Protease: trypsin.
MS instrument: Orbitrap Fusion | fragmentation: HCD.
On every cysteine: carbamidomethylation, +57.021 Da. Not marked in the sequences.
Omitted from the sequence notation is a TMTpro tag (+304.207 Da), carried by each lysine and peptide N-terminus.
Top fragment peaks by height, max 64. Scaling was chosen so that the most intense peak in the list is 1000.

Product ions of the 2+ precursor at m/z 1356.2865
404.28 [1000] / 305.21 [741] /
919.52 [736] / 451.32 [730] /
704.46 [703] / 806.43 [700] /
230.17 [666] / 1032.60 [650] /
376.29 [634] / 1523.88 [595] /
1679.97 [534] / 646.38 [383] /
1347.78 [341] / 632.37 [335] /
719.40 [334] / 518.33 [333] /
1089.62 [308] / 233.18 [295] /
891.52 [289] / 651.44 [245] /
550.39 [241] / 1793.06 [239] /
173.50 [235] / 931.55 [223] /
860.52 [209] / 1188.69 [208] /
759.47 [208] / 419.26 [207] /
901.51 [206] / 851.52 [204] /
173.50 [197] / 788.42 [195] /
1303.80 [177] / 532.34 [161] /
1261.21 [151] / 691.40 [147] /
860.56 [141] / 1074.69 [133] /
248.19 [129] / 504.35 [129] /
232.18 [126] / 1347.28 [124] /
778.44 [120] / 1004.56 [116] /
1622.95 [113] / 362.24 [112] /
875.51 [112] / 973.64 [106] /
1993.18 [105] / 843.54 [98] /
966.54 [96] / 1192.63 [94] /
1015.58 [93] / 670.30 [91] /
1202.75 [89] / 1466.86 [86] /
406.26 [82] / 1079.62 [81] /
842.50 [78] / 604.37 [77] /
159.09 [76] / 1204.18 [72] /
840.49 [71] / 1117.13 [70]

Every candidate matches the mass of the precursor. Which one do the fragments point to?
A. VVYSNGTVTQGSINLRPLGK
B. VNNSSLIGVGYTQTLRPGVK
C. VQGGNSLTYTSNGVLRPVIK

Option B: VNNSSLIGVGYTQTLRPGVK. Number of matched b and y ions: 2 for A, 25 for B and 4 for C.

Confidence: 99%
Annotated peaks:
b1 404.28
tag ion 305.21
b6 919.52
y1 451.32
y4 704.46
b5 806.43
b7 1032.60
a1 376.29
y11 1523.88
y13 1679.97
precursor-17(2+) 1347.78
b3 632.37
b4 719.40
b2 518.33
b8 1089.62
a6 891.52
y2 550.39
y14 1793.06
b9 1188.69
b6-18 901.51
b5-18 788.42
y9 1303.80
a4 691.40
y5 860.56
y7 1074.69
precursor-18(2+) 1347.28
a5 778.44
b16(2+) 1004.56
y12 1622.95
y6 973.64
y16 1993.18
y5-17 843.54
b7-17 1015.58
y8 1202.75
y10 1466.86
a3 604.37
y13(2+) 840.49